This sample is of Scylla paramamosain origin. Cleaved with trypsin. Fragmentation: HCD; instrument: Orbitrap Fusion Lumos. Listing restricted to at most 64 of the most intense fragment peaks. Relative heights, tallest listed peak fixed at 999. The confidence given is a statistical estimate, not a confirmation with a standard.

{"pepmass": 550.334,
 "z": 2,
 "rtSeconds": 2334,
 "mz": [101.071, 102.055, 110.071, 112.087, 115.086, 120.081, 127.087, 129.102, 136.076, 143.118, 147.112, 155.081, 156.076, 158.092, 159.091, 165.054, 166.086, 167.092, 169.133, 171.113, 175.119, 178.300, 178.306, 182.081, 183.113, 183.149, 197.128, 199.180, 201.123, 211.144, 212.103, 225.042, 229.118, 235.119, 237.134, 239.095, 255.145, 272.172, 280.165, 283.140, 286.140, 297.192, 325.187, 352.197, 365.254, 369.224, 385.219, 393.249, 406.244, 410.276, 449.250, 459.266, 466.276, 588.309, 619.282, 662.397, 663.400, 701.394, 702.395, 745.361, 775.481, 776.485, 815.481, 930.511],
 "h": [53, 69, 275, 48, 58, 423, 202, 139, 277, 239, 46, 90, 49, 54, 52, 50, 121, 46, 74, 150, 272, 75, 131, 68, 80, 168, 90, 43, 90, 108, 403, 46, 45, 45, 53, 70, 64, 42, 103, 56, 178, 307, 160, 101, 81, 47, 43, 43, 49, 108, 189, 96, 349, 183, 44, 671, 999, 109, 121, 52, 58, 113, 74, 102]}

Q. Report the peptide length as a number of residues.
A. The peptide is 11 residues long.

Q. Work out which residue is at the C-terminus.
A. Arginine, R.

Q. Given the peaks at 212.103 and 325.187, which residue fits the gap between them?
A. The gap comes to 113.084. The residue that fits is leucine or isoleucine (L/I), residue mass 113.084.

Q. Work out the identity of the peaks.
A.
175.12 y(1)
272.17 y(2)
369.22 y(3)
466.28 y(4)
662.40 y(6)
775.48 y(7)
212.10 b(3)
325.19 b(4)
158.09 y(1)-NH3
255.15 y(2)-NH3
352.20 y(3)-NH3
449.25 y(4)-NH3
297.19 a(4)
112.09 imm R-NH3

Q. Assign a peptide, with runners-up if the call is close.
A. GGPLLPVPPPR
Posterior probability: 99%

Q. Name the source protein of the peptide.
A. Rhodanese domain-containing protein (O3P69_002569, A0AAW0URQ4), residues 360 to 370.

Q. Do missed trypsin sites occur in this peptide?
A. It has none.

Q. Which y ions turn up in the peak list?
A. y1, y2, y3, y4, y6 and y7.